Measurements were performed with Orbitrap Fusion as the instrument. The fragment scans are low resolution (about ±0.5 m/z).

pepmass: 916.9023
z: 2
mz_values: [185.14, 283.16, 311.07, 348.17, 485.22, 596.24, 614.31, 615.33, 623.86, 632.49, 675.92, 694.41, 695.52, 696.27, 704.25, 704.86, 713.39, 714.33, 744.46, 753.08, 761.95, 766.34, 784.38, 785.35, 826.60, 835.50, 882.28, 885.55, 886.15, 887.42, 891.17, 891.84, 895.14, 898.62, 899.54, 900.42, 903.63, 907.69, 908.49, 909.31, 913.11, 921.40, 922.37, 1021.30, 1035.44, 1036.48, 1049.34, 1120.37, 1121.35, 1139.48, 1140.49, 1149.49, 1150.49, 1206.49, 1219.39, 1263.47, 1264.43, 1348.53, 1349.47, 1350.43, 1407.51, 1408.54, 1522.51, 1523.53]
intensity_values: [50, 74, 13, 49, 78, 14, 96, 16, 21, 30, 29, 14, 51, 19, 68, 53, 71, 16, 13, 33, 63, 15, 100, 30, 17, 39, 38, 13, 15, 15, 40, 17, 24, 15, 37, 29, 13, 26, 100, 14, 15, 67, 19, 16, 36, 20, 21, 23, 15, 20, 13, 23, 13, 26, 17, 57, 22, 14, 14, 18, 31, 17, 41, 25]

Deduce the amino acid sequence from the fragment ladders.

The precursor sits at m/z 916.9023 with charge 2+, so the neutral mass is 1831.790 Da.

The y ions, taken from the C-terminus, build up from water plus a proton (19.018):
y(n) 185.14: +166.12 = an unresolved gap
y(n) 348.17: +163.03 = Y
y(n) 485.22: +137.05 = H
y(n) 614.31: +129.09 = E
y(n) 713.39: +99.08 = V
y(n) 784.38: +70.99 = A
y(n) 921.40: +137.02 = H
y(n) 1035.44: +114.04 = N
y(n) 1149.49: +114.05 = N
y(n) 1206.49: +57.00 = G
y(n) 1263.47: +56.98 = G
y(n) 1407.51: +144.04 = a gap consistent with G + S
y(n) 1522.51: +115.00 = D
How far from the last y ion to MH+? 310.29 = a gap consistent with F + Y, or M(+15.99) + Y

b series read N-terminus first; origin at a proton (1.007):
b2 311.07: +310.06 = a gap consistent with F + Y, or M(+15.99) + Y
b(n) 1049.34: +738.27 = an unresolved gap
b(n) 1120.37: +71.03 = A
b(n) 1219.39: +99.02 = V
b(n) 1348.53: +129.14 = E
Delta mass, final b ion to full peptide (MH+ minus water): 466.26 = an unresolved gap

From these steps alone: (310.06 Da)D(144.04 Da)GGNNHAVEHY(166.12 Da).

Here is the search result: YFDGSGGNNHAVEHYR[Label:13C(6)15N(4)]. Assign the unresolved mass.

310.06 Da is YF, whose residues add up to 310.132.
144.04 Da is GS, whose residues add up to 144.053.
166.12 Da is R[Label:13C(6)15N(4)], whose residues add up to 166.109.
The peptide's calculated mass is 1831.790 Da.

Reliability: almost certain, 99%
Fragment assignments: 185.14 -> y1; 348.17 -> y2; 485.22 -> y3; 614.31 -> y4; 713.39 -> y5; 784.38 -> y6; 921.40 -> y7; 1035.44 -> y8; 1149.49 -> y9; 1206.49 -> y10; 1263.47 -> y11; 632.49 -> y11++; 675.92 -> y12++; 1407.51 -> y13; 704.25 -> y13++; 1522.51 -> y14; 761.95 -> y14++; 835.50 -> y15++; 311.07 -> b2; 1049.34 -> b10; 1120.37 -> b11; 1219.39 -> b12; 1348.53 -> b13; 596.24 -> y4-H2O; 696.27 -> y5-NH3; 766.34 -> y6-H2O; 283.16 -> a2; 907.69 -> precursor-H2O++; 615.33 -> y4 M+1; 714.33 -> y5 M+1; 785.35 -> y6 M+1; 922.37 -> y7 M+1; 1036.48 -> y8 M+1; 1121.35 -> b11 M+1; 1150.49 -> y9 M+1; 1264.43 -> y11 M+1; 1349.47 -> b13 M+1; 1408.54 -> y13 M+1; 1523.53 -> y14 M+1